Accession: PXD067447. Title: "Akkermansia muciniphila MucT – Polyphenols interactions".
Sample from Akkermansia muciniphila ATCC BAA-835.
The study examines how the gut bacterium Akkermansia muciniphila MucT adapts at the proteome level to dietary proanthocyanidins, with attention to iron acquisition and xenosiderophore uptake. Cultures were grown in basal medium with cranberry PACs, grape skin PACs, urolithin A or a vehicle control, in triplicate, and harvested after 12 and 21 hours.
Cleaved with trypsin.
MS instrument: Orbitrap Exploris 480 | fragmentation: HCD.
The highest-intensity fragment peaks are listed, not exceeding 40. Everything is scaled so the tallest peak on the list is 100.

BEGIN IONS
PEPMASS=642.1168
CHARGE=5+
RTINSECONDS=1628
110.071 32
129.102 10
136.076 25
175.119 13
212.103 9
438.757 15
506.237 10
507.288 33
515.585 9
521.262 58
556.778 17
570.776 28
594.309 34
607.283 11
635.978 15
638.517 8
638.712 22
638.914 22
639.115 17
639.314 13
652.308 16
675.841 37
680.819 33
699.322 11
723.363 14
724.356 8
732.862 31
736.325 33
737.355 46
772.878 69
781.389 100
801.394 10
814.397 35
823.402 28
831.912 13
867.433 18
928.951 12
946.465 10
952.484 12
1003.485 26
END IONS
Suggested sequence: ARYDTEPLGHYGLATPNYC(pam)HFTSPIRR
Estimated confidence: high, 90%
Modified residues: propionamide on C19; Formula: C143H212N42O41S; Explained intensity: 92%; Bond coverage: 17 of 26; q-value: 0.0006; Organism: Akkermansia muciniphila; Observed mass: 3205.548 Da; Stretches of unproven order: A1-D4, P7-L8, F21-R26
Fragment assignments: 175.119 (y1+) | 438.757 (y7++) | 507.288 (y8++) | 594.309 (y9++) | 675.841 (y10++) | 732.862 (y11++) | 781.389 (y12++) | 521.262 (y12+++) | 831.912 (y13++) | 867.433 (y14++) | 952.484 (y16++) | 506.237 (b4+) | 607.283 (b5+) | 736.325 (b6+) | 946.465 (b8+) | 1003.485 (b9+) | 570.776 (b10++) | 652.308 (b11++) | 680.819 (b12++) | 737.355 (b13++) | 772.878 (b14++) | 515.585 (b14+++) | 823.402 (b15++) | 928.951 (b17++) | 724.356 (y11-NH3++) | 814.397 (b15-H2O++) | 638.517 (prec-H2O^5) | 638.712 (prec-NH3^5) | 212.103 (internal PN) | 110.071 (H immonium) | 136.076 (Y immonium) | 638.914 (prec-NH3^5 iso1) | 639.115 (prec-NH3^5 iso2) | 639.314 (prec-NH3^5 iso3)